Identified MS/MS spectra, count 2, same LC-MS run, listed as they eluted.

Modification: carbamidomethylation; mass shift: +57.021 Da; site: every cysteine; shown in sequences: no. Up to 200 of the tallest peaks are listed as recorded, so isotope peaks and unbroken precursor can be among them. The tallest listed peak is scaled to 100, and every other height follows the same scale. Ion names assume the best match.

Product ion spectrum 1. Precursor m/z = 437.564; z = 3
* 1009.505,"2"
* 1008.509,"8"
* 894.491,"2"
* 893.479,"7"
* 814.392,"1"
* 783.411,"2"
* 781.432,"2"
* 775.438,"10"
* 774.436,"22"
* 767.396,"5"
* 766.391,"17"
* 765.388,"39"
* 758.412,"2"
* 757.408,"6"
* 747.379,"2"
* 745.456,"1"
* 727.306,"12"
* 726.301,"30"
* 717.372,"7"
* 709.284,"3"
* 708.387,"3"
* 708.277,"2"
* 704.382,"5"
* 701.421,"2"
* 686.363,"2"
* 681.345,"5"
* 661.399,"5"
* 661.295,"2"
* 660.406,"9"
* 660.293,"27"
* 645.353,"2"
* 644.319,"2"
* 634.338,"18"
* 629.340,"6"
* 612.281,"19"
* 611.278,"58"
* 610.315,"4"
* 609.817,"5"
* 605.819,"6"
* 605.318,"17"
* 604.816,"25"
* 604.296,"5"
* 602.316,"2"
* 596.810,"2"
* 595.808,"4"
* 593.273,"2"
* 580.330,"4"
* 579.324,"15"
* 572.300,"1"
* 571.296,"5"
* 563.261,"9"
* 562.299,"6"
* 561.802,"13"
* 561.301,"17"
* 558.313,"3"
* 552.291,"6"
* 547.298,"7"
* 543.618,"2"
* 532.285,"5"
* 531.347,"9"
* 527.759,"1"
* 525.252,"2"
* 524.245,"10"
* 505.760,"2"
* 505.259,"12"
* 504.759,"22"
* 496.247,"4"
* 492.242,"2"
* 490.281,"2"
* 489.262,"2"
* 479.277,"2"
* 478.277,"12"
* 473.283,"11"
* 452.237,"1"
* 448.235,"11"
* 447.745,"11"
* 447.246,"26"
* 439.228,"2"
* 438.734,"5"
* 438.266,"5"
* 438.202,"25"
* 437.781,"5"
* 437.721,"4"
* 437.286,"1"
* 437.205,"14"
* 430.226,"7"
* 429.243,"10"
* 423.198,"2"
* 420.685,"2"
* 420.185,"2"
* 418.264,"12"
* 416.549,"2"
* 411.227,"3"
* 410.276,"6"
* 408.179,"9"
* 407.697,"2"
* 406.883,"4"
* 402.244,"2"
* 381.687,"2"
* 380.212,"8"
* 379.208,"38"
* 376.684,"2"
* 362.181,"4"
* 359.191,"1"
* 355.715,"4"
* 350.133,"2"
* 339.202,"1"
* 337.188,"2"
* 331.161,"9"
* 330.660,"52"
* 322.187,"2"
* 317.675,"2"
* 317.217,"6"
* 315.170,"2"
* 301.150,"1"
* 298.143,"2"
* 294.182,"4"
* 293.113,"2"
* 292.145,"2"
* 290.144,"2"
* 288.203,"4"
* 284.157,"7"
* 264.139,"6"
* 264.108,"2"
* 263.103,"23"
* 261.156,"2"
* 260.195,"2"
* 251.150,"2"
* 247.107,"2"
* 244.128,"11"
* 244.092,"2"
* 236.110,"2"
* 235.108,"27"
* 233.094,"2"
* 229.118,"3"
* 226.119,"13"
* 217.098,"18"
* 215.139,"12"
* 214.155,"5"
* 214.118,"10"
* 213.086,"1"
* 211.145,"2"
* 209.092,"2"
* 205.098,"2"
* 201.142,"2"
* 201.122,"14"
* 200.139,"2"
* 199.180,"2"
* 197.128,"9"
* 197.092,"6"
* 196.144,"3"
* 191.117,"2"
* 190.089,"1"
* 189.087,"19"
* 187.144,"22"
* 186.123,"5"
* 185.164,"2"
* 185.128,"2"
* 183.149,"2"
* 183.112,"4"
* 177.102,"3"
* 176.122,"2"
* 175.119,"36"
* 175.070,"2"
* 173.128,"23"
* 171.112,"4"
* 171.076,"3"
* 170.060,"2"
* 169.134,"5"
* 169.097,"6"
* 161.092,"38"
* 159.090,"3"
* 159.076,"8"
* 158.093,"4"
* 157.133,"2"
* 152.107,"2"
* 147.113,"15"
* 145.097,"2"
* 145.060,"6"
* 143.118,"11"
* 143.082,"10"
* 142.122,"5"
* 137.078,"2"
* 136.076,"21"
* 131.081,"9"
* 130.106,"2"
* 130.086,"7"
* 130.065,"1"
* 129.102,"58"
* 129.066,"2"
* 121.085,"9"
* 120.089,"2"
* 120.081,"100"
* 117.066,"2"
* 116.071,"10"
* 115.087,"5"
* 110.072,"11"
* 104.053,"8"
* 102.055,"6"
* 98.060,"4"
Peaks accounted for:
  102.055 immonium E
  120.081 immonium F
  121.085 immonium F isotope
  158.093 y1-NH3
  161.092 a2
  171.076 b2-H2O
  175.119 y1
  176.122 y1 isotope
  189.087 b2
  190.089 b2 isotope
  284.157 b3-H2O
  301.150 int. DKG
  322.187 y2
  362.181 y3-NH3
  379.208 y3
  380.212 y3 isotope
  407.697 b8-H2O++
  447.246 y8++
  447.745 y8++ isotope
  478.277 y4
  479.277 y4 isotope
  496.247 y9-NH3++
  504.759 y9++
  505.259 y9++ isotope
  505.760 y9++ 2nd isotope
  552.291 y10-H2O++
  561.301 y10++
  561.802 y10++ isotope
  562.299 y10++ 2nd isotope
  579.324 y5
  580.330 y5 isotope
  595.808 y11-H2O++
  602.316 b6
  604.816 y11++
  605.318 y11++ isotope
  605.819 y11++ 2nd isotope
  747.379 y7-H2O
  765.388 y7
  766.391 y7 isotope
  767.396 y7 2nd isotope
  814.392 b8-H2O
  893.479 y8
  1008.509 y9
  1009.505 y9 isotope
Best match: TSLDKGETVGFR selected as M+1 [0.99]
Order taken from the database: none

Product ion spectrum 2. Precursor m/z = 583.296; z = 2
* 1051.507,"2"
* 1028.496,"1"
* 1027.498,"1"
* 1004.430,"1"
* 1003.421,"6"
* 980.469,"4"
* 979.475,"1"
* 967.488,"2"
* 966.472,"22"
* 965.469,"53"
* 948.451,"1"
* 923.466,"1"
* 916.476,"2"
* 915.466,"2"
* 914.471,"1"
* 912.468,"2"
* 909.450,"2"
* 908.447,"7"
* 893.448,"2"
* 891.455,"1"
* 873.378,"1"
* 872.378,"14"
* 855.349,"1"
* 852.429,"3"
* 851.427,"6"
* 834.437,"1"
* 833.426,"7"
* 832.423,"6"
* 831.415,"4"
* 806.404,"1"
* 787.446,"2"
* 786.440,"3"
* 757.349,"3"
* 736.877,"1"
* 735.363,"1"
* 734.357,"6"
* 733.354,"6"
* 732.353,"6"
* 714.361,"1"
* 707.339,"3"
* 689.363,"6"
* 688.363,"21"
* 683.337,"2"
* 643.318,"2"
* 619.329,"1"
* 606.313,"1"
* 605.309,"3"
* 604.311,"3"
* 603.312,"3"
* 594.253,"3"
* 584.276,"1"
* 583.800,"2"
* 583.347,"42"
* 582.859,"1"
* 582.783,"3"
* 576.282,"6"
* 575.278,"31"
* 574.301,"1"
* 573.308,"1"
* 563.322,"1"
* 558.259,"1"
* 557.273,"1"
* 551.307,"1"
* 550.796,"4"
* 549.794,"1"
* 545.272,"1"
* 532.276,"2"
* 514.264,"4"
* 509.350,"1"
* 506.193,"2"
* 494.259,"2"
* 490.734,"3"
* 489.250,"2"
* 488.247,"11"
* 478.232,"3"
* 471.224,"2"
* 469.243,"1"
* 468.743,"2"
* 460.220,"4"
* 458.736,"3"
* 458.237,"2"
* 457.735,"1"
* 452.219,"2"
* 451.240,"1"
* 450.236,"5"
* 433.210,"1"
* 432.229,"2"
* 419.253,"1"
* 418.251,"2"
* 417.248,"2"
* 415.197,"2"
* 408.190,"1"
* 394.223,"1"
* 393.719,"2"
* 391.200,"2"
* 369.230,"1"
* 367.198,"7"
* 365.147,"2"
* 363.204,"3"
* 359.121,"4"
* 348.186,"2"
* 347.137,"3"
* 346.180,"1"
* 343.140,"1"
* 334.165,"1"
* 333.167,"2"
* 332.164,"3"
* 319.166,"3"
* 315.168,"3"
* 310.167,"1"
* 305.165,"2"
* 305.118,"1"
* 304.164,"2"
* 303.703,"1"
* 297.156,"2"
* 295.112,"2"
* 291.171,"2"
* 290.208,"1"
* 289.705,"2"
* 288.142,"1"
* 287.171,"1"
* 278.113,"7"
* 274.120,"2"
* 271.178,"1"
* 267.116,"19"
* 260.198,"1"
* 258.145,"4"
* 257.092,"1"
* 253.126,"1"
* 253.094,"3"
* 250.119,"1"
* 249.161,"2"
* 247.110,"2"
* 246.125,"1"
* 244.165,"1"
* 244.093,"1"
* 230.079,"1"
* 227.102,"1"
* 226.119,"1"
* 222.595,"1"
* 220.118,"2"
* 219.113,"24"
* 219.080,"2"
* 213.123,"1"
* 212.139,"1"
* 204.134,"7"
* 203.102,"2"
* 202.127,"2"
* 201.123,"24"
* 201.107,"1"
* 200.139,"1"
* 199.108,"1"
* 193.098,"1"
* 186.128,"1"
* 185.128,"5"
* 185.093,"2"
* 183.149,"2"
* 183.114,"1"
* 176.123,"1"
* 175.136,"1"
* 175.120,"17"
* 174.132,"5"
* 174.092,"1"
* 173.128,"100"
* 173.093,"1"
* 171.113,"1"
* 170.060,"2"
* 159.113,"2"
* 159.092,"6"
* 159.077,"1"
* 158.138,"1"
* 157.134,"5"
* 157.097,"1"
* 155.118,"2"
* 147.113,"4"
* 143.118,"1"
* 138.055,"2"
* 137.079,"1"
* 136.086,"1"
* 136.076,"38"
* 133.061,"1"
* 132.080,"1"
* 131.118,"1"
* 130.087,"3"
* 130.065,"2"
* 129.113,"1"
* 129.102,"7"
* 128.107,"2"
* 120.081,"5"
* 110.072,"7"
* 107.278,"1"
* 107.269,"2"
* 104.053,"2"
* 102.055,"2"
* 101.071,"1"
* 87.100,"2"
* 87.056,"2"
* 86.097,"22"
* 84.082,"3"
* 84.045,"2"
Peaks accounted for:
  86.097 immonium L/I
  87.100 immonium L/I isotope
  129.113 immonium R
  136.076 immonium Y
  137.079 immonium Y isotope
  143.118 int. IG-CO
  157.097 int. SP-CO
  171.113 int. IG
  173.128 a2
  174.132 a2 isotope
  175.120 y1
  175.136 a2 2nd isotope
  176.123 y1 isotope
  183.114 b2-H2O
  185.093 int. SP
  199.108 int. PT
  201.123 b2
  202.127 b2 isotope
  258.145 b3
  278.113 int. GGY
  287.171 a4
  288.142 y5++
  297.156 b4-H2O
  315.168 b4
  391.200 int. IGGY
  450.236 a5
  451.240 a5 isotope
  460.220 b5-H2O
  471.224 y4-NH3
  478.232 b5
  488.247 y4
  489.250 y4 isotope
  557.273 y5-H2O
  573.308 b6-H2O
  575.278 y5
  576.282 y5 isotope
  688.363 y6
  689.363 y6 isotope
  851.427 y7
  852.429 y7 isotope
  908.447 y8
  909.450 y8 isotope
  948.451 y9-NH3
  965.469 y9
  966.472 y9 isotope
Best match: SIGGYISPTDR [0.99]
Cleavage: one end was not made by the enzyme | Order taken from the database: S1-I2, P8-D10

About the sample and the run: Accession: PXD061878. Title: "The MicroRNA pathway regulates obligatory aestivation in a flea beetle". In terms of species, the sample is from Psylliodes chrysocephalus. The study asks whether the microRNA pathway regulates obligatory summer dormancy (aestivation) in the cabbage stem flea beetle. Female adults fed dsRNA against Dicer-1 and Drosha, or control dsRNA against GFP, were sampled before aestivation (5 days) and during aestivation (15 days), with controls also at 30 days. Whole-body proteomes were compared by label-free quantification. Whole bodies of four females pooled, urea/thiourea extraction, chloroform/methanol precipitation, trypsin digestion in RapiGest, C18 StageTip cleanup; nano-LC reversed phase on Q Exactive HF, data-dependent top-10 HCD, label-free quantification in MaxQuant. The sample: material: whole body, adult females (pool of 4). The peptides come from proteins digested with trypsin. The fragmentation method was HCD.